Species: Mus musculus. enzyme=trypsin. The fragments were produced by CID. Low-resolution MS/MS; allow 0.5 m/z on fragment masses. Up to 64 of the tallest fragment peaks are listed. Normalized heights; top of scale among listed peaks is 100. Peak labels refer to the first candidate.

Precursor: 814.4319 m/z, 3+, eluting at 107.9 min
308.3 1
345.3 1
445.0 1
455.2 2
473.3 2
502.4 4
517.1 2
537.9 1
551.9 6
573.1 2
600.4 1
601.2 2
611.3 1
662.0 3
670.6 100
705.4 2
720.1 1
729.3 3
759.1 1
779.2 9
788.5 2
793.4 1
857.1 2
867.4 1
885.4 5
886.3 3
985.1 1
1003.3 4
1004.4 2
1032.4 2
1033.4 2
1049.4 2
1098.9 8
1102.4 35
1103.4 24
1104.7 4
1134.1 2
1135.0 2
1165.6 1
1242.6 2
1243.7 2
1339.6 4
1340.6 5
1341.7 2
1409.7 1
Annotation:
473.3  y4
601.2  y5
729.3  y6
885.4  y8
1032.4  y9
1242.6  y11
1339.6  y12
670.6  y12++
1003.3  b6
1102.4  b7
779.2  b11++
1049.4  b16++
1098.9  b17++
1134.1  b18++
886.3  y8 isotope
1004.4  b6 isotope
1103.4  b7 isotope
1243.7  y11 isotope
Peptide call: [+229.1629]-SQQWEDVPPIFGVQQQVAR
Conf.: 99%
Elemental formula: C107[13C]4H170N29[15N]O32
Calculated monoisotopic mass: 2440.2702 Da
Precursor mass error: +1.5 ppm
Intensity explained: 80%
Bond coverage: 11 of 18
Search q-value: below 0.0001
Source protein: Teneurin-3 (Tenm3, Q9WTS6)
Residues: 2457-2475
Species: Mus musculus